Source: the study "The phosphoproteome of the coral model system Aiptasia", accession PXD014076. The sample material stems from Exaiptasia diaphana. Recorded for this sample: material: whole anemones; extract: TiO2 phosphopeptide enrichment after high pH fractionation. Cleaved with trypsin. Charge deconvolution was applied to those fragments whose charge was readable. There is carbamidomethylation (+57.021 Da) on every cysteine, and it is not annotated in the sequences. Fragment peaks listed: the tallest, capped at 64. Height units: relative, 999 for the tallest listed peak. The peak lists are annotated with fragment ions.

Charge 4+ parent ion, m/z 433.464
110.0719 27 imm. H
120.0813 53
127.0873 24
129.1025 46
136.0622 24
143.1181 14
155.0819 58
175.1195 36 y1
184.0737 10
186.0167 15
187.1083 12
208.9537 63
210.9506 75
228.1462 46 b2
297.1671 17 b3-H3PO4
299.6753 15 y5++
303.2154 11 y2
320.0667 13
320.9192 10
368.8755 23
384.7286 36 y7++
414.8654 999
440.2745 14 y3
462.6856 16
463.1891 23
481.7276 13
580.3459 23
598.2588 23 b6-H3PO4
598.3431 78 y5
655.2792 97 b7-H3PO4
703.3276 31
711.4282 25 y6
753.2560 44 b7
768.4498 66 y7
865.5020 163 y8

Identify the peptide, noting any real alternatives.
* RAS(ph)EGDGLPGLSAHKR - 0.99

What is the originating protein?
Uncharacterized protein (A0A913XRD1), residues 186 to 201 (other genes whose proteins hold it: 1).